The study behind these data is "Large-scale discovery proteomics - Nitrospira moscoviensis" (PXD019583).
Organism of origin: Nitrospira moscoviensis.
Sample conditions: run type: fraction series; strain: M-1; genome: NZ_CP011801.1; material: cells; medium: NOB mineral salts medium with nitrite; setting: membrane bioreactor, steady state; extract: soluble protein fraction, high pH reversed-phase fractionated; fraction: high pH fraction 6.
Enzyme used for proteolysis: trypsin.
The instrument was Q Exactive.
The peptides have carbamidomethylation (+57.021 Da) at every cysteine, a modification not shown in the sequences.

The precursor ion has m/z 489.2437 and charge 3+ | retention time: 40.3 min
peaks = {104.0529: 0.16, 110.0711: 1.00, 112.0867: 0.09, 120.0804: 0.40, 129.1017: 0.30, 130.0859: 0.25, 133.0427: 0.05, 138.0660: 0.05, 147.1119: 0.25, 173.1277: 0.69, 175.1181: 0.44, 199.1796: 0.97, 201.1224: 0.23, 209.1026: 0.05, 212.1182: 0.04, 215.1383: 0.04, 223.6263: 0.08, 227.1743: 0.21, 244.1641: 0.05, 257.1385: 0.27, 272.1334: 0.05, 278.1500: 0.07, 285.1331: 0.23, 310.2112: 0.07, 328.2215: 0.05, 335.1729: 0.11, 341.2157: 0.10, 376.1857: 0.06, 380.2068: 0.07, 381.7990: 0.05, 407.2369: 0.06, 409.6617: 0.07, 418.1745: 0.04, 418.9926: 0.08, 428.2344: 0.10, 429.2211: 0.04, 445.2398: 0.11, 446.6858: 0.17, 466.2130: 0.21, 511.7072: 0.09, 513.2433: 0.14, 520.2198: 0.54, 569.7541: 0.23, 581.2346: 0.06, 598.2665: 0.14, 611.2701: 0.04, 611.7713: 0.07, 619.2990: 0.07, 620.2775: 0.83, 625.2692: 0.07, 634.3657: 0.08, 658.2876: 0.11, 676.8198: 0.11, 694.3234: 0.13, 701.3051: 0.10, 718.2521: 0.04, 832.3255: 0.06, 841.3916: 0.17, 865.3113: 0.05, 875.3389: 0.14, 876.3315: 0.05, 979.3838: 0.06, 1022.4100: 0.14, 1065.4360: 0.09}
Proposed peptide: IITVFGCGGDRDR
Posterior probability: 99%
Other candidates: none
Calculated mass: 1464.7143 Da
Error: -3.5 ppm
Share of listed intensity explained: 55%
Species: Nitrospira moscoviensis
Observed mass: 1464.709 Da
Residues whose order the peaks leave open: C7-D10, R11-D12
Fragment annotation: 112.0867 R-NH3 immonium, 120.0804 F immonium, 133.0427 C(cam) immonium, 173.1277 internal-TV-CO, 175.1181 y1, 199.1796 a2, 201.1224 internal-TV, 215.1383 internal-IT, 223.6263 y3 2+, 227.1743 b2, 272.1334 y2-H2O, 310.2112 b3-H2O, 328.2215 b3, 409.6617 y7-NH3 2+, 418.1745 y7 2+, 428.2344 y3-H2O, 429.2211 y3-NH3, 446.6858 y8 2+, 511.7072 y9-NH3 2+, 520.2198 y9 2+, 569.7541 y10 2+, 611.2701 y11-H2O 2+, 620.2775 y11 2+, 658.2876 y6-NH3, 676.8198 y12 2+, 875.3389 y8-NH3, 1022.4100 y9-NH3
Probable second peptide in the scan: HFLDMGMK, charge 2, m/z 489.73; its peaks: 147.1119 y1, 278.1500 y2, 285.1331 b2, 335.1729 y3, 466.2130 y4, 513.2433 b4, 694.3234 y6, 701.3051 b6, 841.3916 y7